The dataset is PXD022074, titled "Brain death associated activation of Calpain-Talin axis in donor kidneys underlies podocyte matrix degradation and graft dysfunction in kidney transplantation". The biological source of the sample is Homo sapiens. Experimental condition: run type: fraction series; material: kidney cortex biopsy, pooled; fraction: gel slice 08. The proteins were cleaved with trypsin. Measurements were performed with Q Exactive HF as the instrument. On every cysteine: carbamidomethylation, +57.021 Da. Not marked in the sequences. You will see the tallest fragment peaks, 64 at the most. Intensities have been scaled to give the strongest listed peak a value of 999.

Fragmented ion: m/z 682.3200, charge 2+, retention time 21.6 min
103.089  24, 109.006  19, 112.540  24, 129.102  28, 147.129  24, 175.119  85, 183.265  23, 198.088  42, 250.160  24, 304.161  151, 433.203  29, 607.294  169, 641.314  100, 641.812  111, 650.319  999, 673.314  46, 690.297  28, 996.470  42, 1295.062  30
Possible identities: {"EM[+15.9949]QLRQEEER": "probable"}
Theoretical neutral mass: 1362.6198 Da
Mass error: +4.2 ppm
Intensity explained: 69%
Bonds covered: 4 of 9
Protein: Splicing factor, proline- and glutamine-rich (SFPQ, P23246)
Protein's organism: Homo sapiens
Neutral mass: 1362.625 Da
Order not shown by the fragments: E1-R5, Q6-E7
Matched peaks:
103.089  24 <none>, 109.006  19 <none>, 112.540  24 <none>, 129.102  28 <none>, 147.129  24 <none>, 175.119  85 <y1>, 183.265  23 <none>, 198.088  42 <none>, 250.160  24 <none>, 304.161  151 <y2>, 433.203  29 <y3>, 607.294  169 <none>, 641.314  100 <none>, 641.812  111 <none>, 650.319  999 <precursor-CH4SO++>, 673.314  46 <precursor-H2O++>, 690.297  28 <y5>, 996.470  42 <b8-CH4SO>, 1295.062  30 <none>